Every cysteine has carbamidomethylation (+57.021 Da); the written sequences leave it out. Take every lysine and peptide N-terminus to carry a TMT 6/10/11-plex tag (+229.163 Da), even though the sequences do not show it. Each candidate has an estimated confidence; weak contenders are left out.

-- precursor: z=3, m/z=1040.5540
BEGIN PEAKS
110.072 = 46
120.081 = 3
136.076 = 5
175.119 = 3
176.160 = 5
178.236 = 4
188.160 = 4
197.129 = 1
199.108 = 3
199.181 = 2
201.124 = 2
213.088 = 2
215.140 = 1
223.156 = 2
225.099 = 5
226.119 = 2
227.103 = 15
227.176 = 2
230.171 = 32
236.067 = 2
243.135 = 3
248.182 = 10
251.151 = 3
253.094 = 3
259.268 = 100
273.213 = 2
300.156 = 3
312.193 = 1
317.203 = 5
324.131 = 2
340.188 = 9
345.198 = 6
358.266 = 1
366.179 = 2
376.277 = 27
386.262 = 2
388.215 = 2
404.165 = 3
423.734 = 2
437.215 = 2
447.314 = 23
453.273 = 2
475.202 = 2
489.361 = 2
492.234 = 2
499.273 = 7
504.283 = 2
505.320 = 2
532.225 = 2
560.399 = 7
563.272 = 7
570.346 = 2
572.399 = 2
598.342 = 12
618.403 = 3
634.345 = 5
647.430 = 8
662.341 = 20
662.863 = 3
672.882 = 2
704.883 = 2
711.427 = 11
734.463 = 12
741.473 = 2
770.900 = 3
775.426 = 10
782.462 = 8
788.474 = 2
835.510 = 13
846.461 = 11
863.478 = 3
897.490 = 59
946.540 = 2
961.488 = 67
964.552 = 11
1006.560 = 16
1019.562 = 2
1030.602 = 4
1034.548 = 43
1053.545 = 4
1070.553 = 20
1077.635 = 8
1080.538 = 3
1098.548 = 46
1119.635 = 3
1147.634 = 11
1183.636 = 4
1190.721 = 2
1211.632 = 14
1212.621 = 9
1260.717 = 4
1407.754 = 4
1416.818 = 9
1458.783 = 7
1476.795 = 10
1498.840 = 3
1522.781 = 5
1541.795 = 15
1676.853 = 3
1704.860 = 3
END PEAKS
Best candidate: DM[Oxidation]AVLADHLITDYPEILETSSIAK (0.99)
Molecular formula: C133[13C]8H229N29[15N]2O45S | Theoretical neutral mass: 3118.6514 Da | Mass error: -3.6 ppm | Explained intensity: 74% | Bonds covered: 21 of 23 | From protein: D-alanyl-D-alanine carboxypeptidase DacA (dacA, P08750) | Location: 199-222
Peak assignments: y1 (376.28), y2 (447.31), y3 (560.40), y4 (647.43), y5 (734.46), y6 (835.51), y7 (964.55), y8 (1077.64), y9 (1190.72), y11 (1416.82), b1 (345.20), b2 (492.23), b3 (563.27), b4 (662.34), b5 (775.43), b6 (846.46), b7 (961.49), b8 (1098.55), b9 (1211.63), b10++ (662.86), b12++ (770.90), y1-H2O (358.27), y7-H2O (946.54), b3-CH4SO (499.27), b4-CH4SO (598.34), b5-CH4SO (711.43), b6-CH4SO (782.46), b7-CH4SO (897.49), b8-H2O (1080.54), b9-CH4SO (1147.63), b10-CH4SO (1260.72), b11-H2O (1407.75), b12-CH4SO (1476.80), b12-H2O (1522.78), a1 (317.20), a4 (634.35), a8 (1070.55), a9 (1183.64), prec-H2O+++ (1034.55), int. IT-H2O (197.13), int. PE-CO (199.11), int. LI-CO (199.18), int. SI (201.12), int. IT (215.14), int. HL-CO (223.16), int. DH-CO (225.10), int. PE (227.10), int. LI (227.18), int. EI (243.14), int. HL (251.15), int. DH (253.09), int. LAD (300.16), int. ADH (324.13), int. PEI (340.19), int. DHL (366.18), int. LADH (437.22), int. PEIL (453.27), H immonium (110.07), Y immonium (136.08), tag ion (230.17)

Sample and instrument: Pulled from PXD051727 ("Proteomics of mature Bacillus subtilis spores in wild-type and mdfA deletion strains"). Source species: Bacillus subtilis PY79. Experimental condition: strain: PY79; material: mature spores; extract: high pH reversed-phase peptide fraction; fraction: 4. Digestion: trypsin. Which instrument? Orbitrap Fusion.